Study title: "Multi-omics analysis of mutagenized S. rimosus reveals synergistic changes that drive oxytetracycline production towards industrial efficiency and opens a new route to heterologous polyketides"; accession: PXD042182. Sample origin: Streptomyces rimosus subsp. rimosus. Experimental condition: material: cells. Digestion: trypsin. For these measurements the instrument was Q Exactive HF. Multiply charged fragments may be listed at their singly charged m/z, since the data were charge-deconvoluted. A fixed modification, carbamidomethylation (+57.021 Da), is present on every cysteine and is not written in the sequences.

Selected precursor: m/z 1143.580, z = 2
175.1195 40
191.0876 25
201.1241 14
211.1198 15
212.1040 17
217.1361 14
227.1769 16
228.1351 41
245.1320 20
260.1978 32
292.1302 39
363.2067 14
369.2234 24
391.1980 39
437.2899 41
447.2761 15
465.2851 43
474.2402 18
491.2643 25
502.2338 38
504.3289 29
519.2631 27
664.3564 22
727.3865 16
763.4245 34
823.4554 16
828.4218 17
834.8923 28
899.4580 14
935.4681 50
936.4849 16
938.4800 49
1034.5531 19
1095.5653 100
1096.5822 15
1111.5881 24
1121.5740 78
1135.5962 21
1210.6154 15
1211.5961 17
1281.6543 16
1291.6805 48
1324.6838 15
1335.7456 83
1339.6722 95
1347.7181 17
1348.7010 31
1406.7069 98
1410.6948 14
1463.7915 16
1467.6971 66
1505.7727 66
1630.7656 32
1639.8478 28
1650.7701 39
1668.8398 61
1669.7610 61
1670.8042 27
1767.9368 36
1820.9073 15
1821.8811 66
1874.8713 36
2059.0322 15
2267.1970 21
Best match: VQAGYVYVDGLSVGDVTESSLK [99%]
Modified residues: none
Molecular formula: C101H160N24O36
Theoretical neutral mass: 2285.1427 Da
Bond coverage: 11 of 21
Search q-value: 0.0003
Protein match: Ribonuclease J (rnj, A0ABY3YXA4)
Protein's organism: Streptomyces rimosus
Residues whose order the peaks leave open: V1-Q2, A3-Y5, G10-L11, S12-V13, G14-D15, T17-S20, L21-K22
Matched peaks: y14 (1406.7069) | y11 (1121.5740) | y15 (1505.7727) | y16 (1668.8398) | y9 (935.4681) | y13 (1291.6805) | b2 (228.1351) | AGYV internal (391.1980) | AGY internal (292.1302) | b5-NH3 (502.2338) | y7 (763.4245) | y2 (260.1978) | b5 (519.2631) | a5 (491.2643) | y6 (664.3564) | y20 (2059.0322)